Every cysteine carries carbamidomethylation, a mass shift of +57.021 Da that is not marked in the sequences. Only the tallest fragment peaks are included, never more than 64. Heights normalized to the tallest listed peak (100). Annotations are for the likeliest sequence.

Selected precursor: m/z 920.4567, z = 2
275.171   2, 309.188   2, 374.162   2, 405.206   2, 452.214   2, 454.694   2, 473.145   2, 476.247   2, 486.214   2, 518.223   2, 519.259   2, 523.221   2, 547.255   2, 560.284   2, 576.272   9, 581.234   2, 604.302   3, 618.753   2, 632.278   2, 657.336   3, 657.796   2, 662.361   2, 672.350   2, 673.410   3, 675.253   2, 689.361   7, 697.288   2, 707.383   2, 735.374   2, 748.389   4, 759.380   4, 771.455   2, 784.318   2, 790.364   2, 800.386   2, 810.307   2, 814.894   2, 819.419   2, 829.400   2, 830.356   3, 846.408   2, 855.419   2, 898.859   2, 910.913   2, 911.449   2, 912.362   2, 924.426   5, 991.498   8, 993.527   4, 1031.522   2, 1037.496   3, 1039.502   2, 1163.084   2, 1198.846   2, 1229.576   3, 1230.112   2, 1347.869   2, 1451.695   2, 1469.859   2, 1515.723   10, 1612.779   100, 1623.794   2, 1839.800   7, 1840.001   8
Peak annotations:
* 275.171 = y2 +QK
* 576.272 = y4 +WD
* 689.361 = y5 +I
* 1515.723 = y13
* 1612.779 = y14 +P
* 924.426 = b9
* 476.247 = b5-NH3
* 911.449 = precursor-H2O^2+
* 452.214 = int PPAAD
Match: VQPPAADMNQVIWDQK (highly likely)
Modified residues: none
Monoisotopic mass: 1838.8985 Da
Explained intensity: 51%
Cleavages seen: 6 of 15
Observed mass: 1838.899 Da

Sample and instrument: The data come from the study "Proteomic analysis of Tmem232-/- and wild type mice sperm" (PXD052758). Source organism: Mus musculus. Recorded for this sample: material: sperm from caudal epididymis; time: 8 weeks old; multiplexed genotypes: Tmem232 knockout and wild type. Peptides were generated by digestion with trypsin. MS used: timsTOF Pro. Processing: isotope clusters collapsed and converted to charge 1; other peaks left as measured.